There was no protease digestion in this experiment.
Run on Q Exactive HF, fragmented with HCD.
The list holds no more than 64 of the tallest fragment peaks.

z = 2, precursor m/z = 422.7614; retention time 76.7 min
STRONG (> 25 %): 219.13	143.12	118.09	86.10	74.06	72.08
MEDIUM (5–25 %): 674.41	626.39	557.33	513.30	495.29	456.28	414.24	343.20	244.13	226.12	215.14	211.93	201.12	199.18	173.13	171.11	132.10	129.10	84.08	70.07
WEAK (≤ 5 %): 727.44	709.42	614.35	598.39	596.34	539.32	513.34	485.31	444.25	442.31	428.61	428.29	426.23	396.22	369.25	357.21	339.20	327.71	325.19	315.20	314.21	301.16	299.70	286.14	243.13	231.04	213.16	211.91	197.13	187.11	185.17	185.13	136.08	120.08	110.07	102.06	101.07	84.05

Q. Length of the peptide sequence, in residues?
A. Number of residues: 8.

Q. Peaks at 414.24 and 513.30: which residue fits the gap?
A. Gap: 99.06 | Match: valine (V) | Residue mass: 99.07

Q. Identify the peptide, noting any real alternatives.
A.
  GLDKVITV | 99%

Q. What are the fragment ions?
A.
72.08 imm V
74.06 imm T
84.08 imm K-NH3
86.10 imm L/I
118.09 y1
143.12 a2
171.11 b2
185.17 int. VI-CO
197.13 int. IT-H2O
201.12 y2-H2O
213.16 int. VI
215.14 int. IT
219.13 y2
244.13 int. DK
286.14 b3
314.21 y3-H2O
343.20 int. DKV
357.21 int. LDK
396.22 b4-H2O
414.24 b4
442.31 int. KVIT
456.28 int. LDKV
485.31 a5
495.29 b5-H2O
513.30 b5
598.39 a6
626.39 b6
674.41 y6
709.42 b7-H2O
727.44 b7

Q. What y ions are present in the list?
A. y1, y2 and y6.

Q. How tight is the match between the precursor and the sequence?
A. The expected m/z is 422.7606, making the error +2.0 ppm.

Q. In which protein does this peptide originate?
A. Maternal embryonic leucine zipper kinase (MELK, Q14680), residues 533 to 540.